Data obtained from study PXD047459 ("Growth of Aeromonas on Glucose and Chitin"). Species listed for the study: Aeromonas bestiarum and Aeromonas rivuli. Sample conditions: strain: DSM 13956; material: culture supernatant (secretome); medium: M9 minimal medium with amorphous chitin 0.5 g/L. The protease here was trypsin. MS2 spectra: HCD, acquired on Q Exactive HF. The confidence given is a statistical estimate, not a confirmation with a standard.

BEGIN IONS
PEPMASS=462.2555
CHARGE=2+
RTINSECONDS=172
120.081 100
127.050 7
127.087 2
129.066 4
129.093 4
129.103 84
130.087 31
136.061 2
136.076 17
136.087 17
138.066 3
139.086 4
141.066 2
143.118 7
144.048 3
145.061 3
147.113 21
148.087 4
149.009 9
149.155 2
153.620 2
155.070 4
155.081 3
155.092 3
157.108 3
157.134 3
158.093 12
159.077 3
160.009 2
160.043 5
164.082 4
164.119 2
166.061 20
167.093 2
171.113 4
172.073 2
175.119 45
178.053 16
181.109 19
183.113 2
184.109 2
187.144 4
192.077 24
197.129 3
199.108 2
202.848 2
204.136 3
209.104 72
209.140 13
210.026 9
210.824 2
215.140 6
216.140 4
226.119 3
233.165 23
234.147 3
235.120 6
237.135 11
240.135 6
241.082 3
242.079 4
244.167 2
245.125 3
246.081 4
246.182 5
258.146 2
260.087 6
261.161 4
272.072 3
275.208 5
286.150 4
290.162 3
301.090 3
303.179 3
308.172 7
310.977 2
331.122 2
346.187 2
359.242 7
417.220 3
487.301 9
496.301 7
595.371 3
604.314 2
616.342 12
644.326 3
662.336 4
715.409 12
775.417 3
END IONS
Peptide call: AHVELAGAR
Confidence: 95%
Chemical formula: C39H66N14O12 | Monoisotopic mass: 922.4985 Da | Share of listed intensity explained: 25% | Bonds covered: 5 of 8 | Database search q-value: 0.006 | Measured neutral mass: 922.496 Da
Labelled peaks:
y(1): 175.119
y(3): 303.179
y(5): 487.301
y(6): 616.342
y(7): 715.409
b(2): 209.104
b(3): 308.172
y(1)-H2O: 157.108
y(1)-NH3: 158.093
y(3)-NH3: 286.150
b(3)-H2O: 290.162
a(2): 181.109